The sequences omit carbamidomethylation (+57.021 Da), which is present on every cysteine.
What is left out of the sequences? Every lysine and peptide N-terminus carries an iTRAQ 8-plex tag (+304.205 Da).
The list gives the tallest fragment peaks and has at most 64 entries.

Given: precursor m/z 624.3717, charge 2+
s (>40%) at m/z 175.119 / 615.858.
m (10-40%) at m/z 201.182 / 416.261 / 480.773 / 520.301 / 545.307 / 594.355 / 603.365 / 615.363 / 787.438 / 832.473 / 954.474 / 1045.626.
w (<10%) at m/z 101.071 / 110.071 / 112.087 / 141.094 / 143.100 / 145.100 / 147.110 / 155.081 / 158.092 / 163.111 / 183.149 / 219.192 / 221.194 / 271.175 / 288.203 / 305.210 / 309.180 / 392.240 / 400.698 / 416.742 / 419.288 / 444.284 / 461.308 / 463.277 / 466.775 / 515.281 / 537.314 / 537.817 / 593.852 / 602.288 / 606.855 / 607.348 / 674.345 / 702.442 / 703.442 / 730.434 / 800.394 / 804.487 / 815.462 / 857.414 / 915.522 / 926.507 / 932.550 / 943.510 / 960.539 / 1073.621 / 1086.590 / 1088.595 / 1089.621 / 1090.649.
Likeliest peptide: RLEEQLR (confidence 0.95)
Modifications: only the fixed ones; Monoisotopic mass: 1246.7300 Da; Error: -1.0 ppm; Bond coverage: 6 of 6
Labelled peaks: 615.858 p-17^2+, 175.119 y1, 1045.626 a6, 480.773 b5^2+, 787.438 y6, 615.363 p-18^2+, 416.261 y3, 545.307 y4, 832.473 b4, 960.539 b5, 703.442 b3, 1073.621 b6, 112.087 R-17 immonium, 461.308 b1, 158.092 y1-17, 943.510 b5-17, 416.742 b4^2+, 804.487 a4, 305.210 intact tag, 537.817 b6^2+ M+1, 674.345 y5, 288.203 y2, 537.314 b6^2+, 815.462 b4-17, 271.175 y2-17, 101.071 Q immonium, 932.550 a5

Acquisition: Derived from Penaeus vannamei. Experimental condition: material: hepatopancreas; treatment: white spot syndrome virus infection; time: 12 h post infection. Proteolytic enzyme: trypsin. Which instrument? Q Exactive HF.